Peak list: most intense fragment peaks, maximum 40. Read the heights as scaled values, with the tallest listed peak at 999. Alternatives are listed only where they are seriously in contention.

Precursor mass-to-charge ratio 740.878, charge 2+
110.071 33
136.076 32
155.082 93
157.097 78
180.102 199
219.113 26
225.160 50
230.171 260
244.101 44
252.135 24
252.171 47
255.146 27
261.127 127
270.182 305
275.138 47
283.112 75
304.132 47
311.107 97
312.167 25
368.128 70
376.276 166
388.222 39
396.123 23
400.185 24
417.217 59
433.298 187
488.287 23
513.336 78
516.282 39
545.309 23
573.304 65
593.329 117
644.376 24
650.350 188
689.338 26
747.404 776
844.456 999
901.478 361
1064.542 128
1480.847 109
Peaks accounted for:
376.28,y1+ +K(tmt)
433.30,y2+ +G
593.33,y3+ +C(cam)
650.35,y4+ +G
747.40,y5+ +P
844.46,y6+ +P
901.48,y7+ +G
1064.54,y8+ +Y
157.10,b2+ +GV
270.18,b3+ +L
417.22,b4+ +M(ox)
252.17,b3-H2O+
516.28,b5-CH4SO+
573.30,b6-CH4SO+
155.08,internal-GP
252.14,internal-GPP
261.13,internal-LM(ox)
283.11,internal-M(ox)Y-CO
311.11,internal-M(ox)Y
368.13,internal-M(ox)YG
136.08,imm Y
230.17,intact tag
Best match: GVLM(ox)YGPPGC(cam)GK(tmt)
Confidence: 99%
Calculated mass: 1479.7417 Da; Matched intensity: 83%; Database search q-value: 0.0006; Measured neutral mass: 1479.741 Da; Order not shown by the fragments: G1-V2

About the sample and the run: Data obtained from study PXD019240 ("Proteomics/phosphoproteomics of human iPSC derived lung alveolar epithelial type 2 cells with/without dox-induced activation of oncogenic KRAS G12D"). The sample material stems from Homo sapiens. The proteins were cleaved with trypsin. Data acquired on Q Exactive HF-X. Charge deconvolution was applied to those fragments whose charge was readable.